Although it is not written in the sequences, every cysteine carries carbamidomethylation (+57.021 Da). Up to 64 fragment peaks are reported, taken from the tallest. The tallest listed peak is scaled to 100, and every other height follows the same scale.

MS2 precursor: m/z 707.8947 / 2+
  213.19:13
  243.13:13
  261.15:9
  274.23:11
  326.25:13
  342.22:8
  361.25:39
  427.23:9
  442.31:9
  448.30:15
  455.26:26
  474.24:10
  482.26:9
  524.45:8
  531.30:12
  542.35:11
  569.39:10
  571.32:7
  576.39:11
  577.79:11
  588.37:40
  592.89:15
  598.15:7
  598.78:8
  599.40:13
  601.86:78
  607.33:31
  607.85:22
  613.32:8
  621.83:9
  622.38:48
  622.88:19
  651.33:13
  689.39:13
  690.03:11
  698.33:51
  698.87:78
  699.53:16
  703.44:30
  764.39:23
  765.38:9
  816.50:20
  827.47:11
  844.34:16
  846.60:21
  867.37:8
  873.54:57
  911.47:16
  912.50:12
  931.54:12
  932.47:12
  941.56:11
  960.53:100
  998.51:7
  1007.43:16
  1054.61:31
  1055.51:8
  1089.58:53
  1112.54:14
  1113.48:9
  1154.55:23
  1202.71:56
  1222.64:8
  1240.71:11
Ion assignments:
274.23  y2 +VR
361.25  y3 +S
474.24  y4 +L
588.37  y5 +N
703.44  y6 +D
816.50  y7 +L
873.54  y8 +G
960.53  y9 +S
1089.58  y10 +E
1202.71  y11 +L
601.86  y11^2+
651.33  y12^2+ +V
213.19  b2 +IV
326.25  b3 +L
455.26  b4 +E
542.35  b5 +S
599.40  b6 +G
827.47  b8 +LD
941.56  b9 +N
1054.61  b10 +L
1240.71  b12 +SV
524.45  b5-H2O
1222.64  b12-H2O
427.23  a4
698.87  precursor-H2O^2+
1055.51  b10 M+1
Potential peptides:
1) IVLESGLDNLSVR: 99%
PTMs: none | Theoretical neutral mass: 1413.7827 Da | Intensity explained: 57% | Cleavages seen: 12 of 12 | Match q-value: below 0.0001 | Source protein: DEK-C domain-containing protein (AB1Y20_007084, A0AB34J0B0) | Position in protein: 12-24 | Precursor neutral mass: 1413.775 Da | Stretches of unproven order: none

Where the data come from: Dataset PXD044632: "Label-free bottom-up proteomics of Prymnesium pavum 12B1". Sample origin: Prymnesium parvum. Experimental condition: strain: 12B1; material: lyophilized cell pellet; extract: tryptic peptides (urea/SDS lysate). Proteins were subjected to digestion with trypsin. Fragmentation: CID; instrument: Orbitrap Fusion. Expect fragment mass errors of up to 0.5 m/z.